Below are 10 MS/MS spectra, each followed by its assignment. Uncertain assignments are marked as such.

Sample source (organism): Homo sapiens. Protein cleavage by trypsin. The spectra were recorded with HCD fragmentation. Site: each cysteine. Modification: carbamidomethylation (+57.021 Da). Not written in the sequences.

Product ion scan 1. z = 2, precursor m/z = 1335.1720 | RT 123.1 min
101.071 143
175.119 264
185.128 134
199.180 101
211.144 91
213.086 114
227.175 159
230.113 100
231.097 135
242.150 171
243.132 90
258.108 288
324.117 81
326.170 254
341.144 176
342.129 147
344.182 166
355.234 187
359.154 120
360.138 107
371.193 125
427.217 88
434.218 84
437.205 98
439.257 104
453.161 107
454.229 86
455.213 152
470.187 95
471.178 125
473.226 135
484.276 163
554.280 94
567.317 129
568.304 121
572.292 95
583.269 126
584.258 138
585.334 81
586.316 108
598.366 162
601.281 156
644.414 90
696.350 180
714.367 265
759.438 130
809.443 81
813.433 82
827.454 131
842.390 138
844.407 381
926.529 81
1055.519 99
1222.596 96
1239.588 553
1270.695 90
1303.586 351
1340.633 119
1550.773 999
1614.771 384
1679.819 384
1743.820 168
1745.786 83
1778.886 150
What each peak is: y1 at 175.119, y3 at 434.218, y7 at 844.407, y12 at 1303.586, y15 at 1614.771, y16 at 1743.820, b2 at 227.175, b3 at 355.234, b4 at 484.276, b6 at 714.367, b7 at 827.454, y12-64 at 1239.588, y13-64 at 1340.633, y15-64 at 1550.773, y16-64 at 1679.819, y17-64 at 1778.886, b5-18 at 567.317, b6-18 at 696.350, b7-18 at 809.443, a2 at 199.180, internal VEP at 326.170, internal QET-18 at 341.144, internal ETE-18 at 342.129, internal TEL at 344.182, internal QET at 359.154, internal ETE at 360.138, internal LQE at 371.193, internal LVEP at 439.257, internal ETEL at 473.226, imm Q at 101.071
First choice: LLQETELVEPLTPSGAM(ox)PNQAQMR
Probability correct: 99%
From protein: Receptor tyrosine-protein kinase erbB-2 (ERBB2, P04626)

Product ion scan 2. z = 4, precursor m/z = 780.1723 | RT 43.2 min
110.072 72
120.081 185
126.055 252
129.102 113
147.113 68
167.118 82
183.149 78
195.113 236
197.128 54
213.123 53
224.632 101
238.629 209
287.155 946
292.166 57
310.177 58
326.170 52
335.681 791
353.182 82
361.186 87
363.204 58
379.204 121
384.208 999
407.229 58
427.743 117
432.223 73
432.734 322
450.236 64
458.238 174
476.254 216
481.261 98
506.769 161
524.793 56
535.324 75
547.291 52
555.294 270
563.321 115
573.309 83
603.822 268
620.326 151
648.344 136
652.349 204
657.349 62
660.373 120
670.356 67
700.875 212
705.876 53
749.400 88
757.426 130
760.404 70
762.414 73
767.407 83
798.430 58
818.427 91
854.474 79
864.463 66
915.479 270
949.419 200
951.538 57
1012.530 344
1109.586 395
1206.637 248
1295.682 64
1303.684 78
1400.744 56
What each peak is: y1 at 147.113, y6 at 620.326, y7^2+ at 361.186, y8 at 818.427, y9 at 915.479, y9^2+ at 458.238, y10 at 1012.530, y10^2+ at 506.769, y11 at 1109.586, y11^2+ at 555.294, y12 at 1206.637, y12^2+ at 603.822, y13 at 1303.684, y13^2+ at 652.349, y14 at 1400.744, y14^2+ at 700.875, y15^2+ at 749.400, y17^2+ at 854.474, b2 at 195.113, b3 at 292.166, b5 at 476.254, b6 at 573.309, b7 at 670.356, b8 at 767.407, b9 at 864.463, y1-18 at 129.102, b14-18 at 1295.682, a2 at 167.118, internal PPAS at 353.182, internal PPPA at 363.204, internal PPPAS at 450.236, internal PPPPAS at 547.291, internal PPASPL at 563.321
First choice: PPPSPPPPPPPPASPLPPPPPPPPPTPSSTTK
Probability correct: 99%
From protein: Acrosin (ACR, P10323)

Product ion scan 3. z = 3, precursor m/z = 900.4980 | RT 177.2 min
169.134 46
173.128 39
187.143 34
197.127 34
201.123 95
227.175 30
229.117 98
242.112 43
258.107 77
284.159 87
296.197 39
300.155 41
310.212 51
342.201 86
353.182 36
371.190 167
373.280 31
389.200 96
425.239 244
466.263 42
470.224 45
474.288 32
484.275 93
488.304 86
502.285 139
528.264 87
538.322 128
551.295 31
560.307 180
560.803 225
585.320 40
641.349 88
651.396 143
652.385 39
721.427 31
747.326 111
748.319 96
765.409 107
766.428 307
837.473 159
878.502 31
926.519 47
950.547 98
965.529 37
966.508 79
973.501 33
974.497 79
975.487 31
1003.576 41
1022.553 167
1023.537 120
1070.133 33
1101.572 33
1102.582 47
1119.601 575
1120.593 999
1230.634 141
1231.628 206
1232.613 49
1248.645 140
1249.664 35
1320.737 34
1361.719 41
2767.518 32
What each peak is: y3 at 373.280, y3^2+ at 187.143, y4 at 488.304, y6 at 765.409, y7 at 878.502, y8 at 965.529, y9 at 1022.553, y10 at 1119.601, y10^2+ at 560.307, y11 at 1248.645, y12 at 1361.719, b2 at 201.123, b4 at 389.200, b5 at 502.285, b9 at 926.519, y10-17 at 1102.582, y10-18^2+ at 551.295, y11-18 at 1230.634, y11-17 at 1231.628, b3-18 at 284.159, b4-18 at 371.190, b5-18 at 484.275, b13-18 at 1320.737, a2 at 173.128, a5 at 474.288, internal PGS at 242.112, internal IDA at 300.155, internal LPV at 310.212, internal LDL at 342.201, internal PVLD at 425.239, internal PVLDL at 538.322
First choice: ISTSLPVLDLIDAIQ(deam)PGSINYDLLK
Probability correct: 99%
From protein: Plastin-2 (LCP1, P13796)

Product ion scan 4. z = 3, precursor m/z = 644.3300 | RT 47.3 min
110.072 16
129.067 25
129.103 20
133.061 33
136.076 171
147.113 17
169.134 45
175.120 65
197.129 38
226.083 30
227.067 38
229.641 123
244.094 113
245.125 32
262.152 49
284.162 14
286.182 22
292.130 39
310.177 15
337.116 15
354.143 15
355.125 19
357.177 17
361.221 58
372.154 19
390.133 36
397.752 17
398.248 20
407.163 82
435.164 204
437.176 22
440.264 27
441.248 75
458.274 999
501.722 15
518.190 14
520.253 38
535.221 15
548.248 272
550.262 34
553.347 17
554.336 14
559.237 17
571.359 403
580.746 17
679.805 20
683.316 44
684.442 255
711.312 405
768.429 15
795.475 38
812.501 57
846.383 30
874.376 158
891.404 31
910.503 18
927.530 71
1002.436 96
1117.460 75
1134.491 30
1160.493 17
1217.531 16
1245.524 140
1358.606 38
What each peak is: y1 at 175.120, y2 at 262.152, y3 at 361.221, y4 at 458.274, y4^2+ at 229.641, y5 at 571.359, y5^2+ at 286.182, y6 at 684.442, y7 at 812.501, y8 at 927.530, b3 at 437.176, b4 at 550.262, y2-17 at 245.125, y4-18 at 440.264, y4-17 at 441.248, y5-18 at 553.347, y5-17 at 554.336, y7-17 at 795.475, y7-18^2+ at 397.752, y8-17 at 910.503, internal PV-28 at 169.134, internal PV at 197.129, internal QD at 244.094, internal PVS at 284.162, internal YQ at 292.130, internal DQL at 357.177, internal QDQ at 372.154, imm H at 110.072, imm Y at 136.076
First choice: (ac)-EQHLYYQDQLLPVSR
Probability correct: 99%

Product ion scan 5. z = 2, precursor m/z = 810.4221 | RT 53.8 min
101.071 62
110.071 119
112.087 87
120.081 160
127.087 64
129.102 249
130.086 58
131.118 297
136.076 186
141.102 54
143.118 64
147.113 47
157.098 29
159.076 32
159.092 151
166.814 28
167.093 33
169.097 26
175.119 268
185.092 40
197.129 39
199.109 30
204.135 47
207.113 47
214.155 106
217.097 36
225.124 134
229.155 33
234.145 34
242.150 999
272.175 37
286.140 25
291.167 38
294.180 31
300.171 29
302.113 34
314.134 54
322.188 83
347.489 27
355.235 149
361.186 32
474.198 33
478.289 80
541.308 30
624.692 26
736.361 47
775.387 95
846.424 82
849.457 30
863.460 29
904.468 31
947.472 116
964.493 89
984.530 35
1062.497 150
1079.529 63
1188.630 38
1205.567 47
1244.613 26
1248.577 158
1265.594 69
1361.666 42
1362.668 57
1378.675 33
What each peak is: y1 at 175.119, y2 at 322.188, y3 at 478.289, y7 at 863.460, y8 at 964.493, y9 at 1079.529, y10 at 1265.594, y11 at 1378.675, b2 at 242.150, b3 at 355.235, b4 at 541.308, y6-17 at 775.387, y7-17 at 846.424, y8-17 at 947.472, y9-17 at 1062.497, y10-17 at 1248.577, y11-17 at 1361.666, b2-17 at 225.124, a2 at 214.155, internal LW-28 at 272.175, internal LW at 300.171, internal WD at 302.113, internal WDTA at 474.198, imm Q at 101.071, imm R-17 at 112.087, imm F at 120.081, imm W at 159.092, y11-17 isotope at 1362.668
First choice: LQLWDTAGQERFR
Probability correct: 40%
Close rivals: LQIWDTAGQERFR (prob. 40%); IQLWDTAGQERFR (prob. 15%)

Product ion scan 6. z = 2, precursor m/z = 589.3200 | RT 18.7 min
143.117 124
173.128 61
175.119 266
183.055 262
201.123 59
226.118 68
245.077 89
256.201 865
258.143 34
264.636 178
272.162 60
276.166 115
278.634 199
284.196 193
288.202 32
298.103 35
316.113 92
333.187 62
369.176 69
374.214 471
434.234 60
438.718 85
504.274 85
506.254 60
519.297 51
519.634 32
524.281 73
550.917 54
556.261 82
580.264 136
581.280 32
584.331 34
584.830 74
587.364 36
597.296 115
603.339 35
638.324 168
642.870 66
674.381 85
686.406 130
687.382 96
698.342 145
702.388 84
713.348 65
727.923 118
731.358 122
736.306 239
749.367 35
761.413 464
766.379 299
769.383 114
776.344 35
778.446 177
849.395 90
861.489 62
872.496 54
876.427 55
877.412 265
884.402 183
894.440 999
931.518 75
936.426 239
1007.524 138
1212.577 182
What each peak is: y1 at 175.119, y2 at 276.166, y4 at 524.281, y5 at 638.324, y6 at 766.379, y7 at 894.440, y8 at 1007.524, b2 at 284.196, y7-18 at 876.427, y7-17 at 877.412, y7-18^2+ at 438.718, a1 at 143.117, a2 at 256.201
First choice: (ac)-KIQQNTFTR
Probability correct: 80%
Close rivals: K(ac)IQQNTFTR (prob. 15%)

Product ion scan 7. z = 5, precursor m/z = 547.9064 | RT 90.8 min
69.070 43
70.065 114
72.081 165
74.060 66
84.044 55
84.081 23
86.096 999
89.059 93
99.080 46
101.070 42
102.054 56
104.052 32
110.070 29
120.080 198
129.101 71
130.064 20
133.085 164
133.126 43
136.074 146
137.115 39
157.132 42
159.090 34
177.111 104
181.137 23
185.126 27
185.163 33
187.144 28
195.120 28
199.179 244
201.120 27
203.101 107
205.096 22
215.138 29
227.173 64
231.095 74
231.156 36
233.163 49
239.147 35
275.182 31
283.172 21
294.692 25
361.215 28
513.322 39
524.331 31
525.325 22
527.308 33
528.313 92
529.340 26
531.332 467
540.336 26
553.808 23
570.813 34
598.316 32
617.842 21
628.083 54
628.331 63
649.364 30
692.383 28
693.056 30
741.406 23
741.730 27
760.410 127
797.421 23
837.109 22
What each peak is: y3 at 361.215, y5^2+ at 294.692, y9^2+ at 553.808, y10^2+ at 617.842, y17^3+ at 649.364, y18^3+ at 692.383, y19^3+ at 741.406, y20^3+ at 760.410, y22^3+ at 837.109, b2 at 227.173, a2 at 199.179, internal AL-28 at 157.132, internal AL at 185.126, internal IT-28 at 187.144, internal TE-28 at 203.101, internal GF at 205.096, internal IT at 215.138, internal TE at 231.095, imm V at 72.081, imm T at 74.060, imm E-18 at 84.044, imm K-17 at 84.081, imm L/I at 86.096, imm Q at 101.070, imm E at 102.054, imm F at 120.080
First choice: IITEGFEAAKEKALQFLEEVKVSR
Probability correct: 90%
From protein: T-complex protein 1 subunit zeta (CCT6A, P40227)

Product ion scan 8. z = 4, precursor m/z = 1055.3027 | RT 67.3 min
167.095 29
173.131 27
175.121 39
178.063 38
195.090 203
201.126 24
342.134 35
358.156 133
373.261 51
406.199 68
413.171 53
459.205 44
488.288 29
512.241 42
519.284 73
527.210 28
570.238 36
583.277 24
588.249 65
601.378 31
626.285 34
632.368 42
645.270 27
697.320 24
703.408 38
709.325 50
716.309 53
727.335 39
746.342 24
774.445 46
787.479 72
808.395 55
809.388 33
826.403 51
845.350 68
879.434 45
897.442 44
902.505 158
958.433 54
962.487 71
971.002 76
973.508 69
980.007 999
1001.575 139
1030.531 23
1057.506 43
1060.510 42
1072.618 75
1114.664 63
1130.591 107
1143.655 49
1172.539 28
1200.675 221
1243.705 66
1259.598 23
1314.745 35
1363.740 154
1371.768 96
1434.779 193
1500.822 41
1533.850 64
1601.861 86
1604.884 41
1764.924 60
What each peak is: y4 at 406.199, y5 at 519.284, y6 at 632.368, y7 at 703.408, y8 at 774.445, y9 at 902.505, y10 at 1001.575, y11 at 1072.618, y12 at 1143.655, y13 at 1200.675, y14 at 1363.740, y15 at 1434.779, y16 at 1533.850, y17 at 1604.884, y20^2+ at 973.508, y21^2+ at 1030.531, y23^2+ at 1130.591, y4-17^2+ at 195.090, internal PDE at 342.134, internal PDEA at 413.171, internal PDEAV at 512.241, internal PDEAVA at 583.277
First choice: (ac)-IQKLLQDFFNGKELNKSINPDEAVAYGAAVQAAILSGDK
Probability correct: 90%
From protein: Heat shock cognate 71 kDa protein (HSPA8, P11142)

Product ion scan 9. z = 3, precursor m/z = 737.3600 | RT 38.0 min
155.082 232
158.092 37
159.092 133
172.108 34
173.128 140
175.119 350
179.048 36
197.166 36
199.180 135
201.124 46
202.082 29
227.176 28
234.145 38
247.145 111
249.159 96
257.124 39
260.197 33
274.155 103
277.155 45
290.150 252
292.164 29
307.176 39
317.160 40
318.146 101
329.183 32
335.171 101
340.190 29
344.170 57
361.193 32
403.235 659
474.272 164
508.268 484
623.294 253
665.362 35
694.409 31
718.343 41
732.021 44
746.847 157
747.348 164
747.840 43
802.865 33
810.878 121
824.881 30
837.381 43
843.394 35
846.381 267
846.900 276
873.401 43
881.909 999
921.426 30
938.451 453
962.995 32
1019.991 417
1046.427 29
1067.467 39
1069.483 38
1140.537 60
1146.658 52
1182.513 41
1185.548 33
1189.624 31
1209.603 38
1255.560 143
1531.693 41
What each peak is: y1 at 175.119, y2 at 361.193, y3 at 508.268, y4 at 623.294, y6 at 837.381, y7 at 938.451, y8 at 1067.467, y9 at 1182.513, y11^2+ at 718.343, y12^2+ at 746.847, y13^2+ at 810.878, y14^2+ at 846.381, y15^2+ at 881.909, y17^2+ at 1019.991, b1 at 172.108, b2 at 335.171, y1-17 at 158.092, y2-17 at 344.170, y7-17 at 921.426, y15-17^2+ at 873.401, b2-18 at 317.160, b2-17 at 318.146, b15-17^2+ at 843.394, a2 at 307.176, internal GP at 155.082, internal TV-28 at 173.128, internal TV at 201.124, internal YI-28 at 249.159, internal AQG at 257.124, internal YI at 277.155, imm W at 159.092, y12^2+ isotope at 747.348
First choice: (carb)-KYIAAQGPRDETVDDFWR
Probability correct: 99%
From protein: Receptor-type tyrosine-protein phosphatase C (PTPRC, P08575)

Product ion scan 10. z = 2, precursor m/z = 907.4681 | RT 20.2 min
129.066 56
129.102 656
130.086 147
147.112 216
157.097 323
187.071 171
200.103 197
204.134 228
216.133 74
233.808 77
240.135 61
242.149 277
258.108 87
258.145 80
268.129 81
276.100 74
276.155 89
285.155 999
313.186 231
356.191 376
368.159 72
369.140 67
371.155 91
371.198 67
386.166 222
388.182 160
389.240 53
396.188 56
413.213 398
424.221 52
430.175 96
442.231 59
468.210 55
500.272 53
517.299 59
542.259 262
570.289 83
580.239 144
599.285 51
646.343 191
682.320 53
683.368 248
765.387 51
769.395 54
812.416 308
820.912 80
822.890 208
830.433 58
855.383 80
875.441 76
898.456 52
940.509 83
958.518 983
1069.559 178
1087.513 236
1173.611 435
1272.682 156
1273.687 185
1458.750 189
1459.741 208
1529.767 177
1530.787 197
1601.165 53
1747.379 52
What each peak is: y1 at 147.112, y2 at 276.155, y3 at 389.240, y4 at 517.299, y5 at 646.343, y8 at 958.518, y10 at 1173.611, y11 at 1272.682, y13 at 1458.750, y14 at 1529.767, y14^2+ at 765.387, b1 at 157.097, b2 at 285.155, b3 at 356.191, b4 at 413.213, b5 at 542.259, y1-17 at 130.086, y2-18 at 258.145, y4-17 at 500.272, y8-18 at 940.509, y9-17 at 1069.559, y15-17^2+ at 820.912, b2-17 at 268.129, b4-17 at 396.188, a1 at 129.102, p-18^2+ at 898.456, internal AG at 129.066, internal GE at 187.071, internal QA at 200.103, internal SK at 216.133, internal QL at 242.149, internal EQ at 258.108, internal PSK at 313.186, internal QAGE at 386.166, internal PSKE at 442.231, internal PSKEQ at 570.289, internal PSKEQL at 683.368, y11 isotope at 1273.687, y13 isotope at 1459.741
First choice: (carb)-IQAGEVSQPSKEQLEK
Probability correct: 99%
From protein: Partner of Y14 and mago (PYM1, Q9BRP8)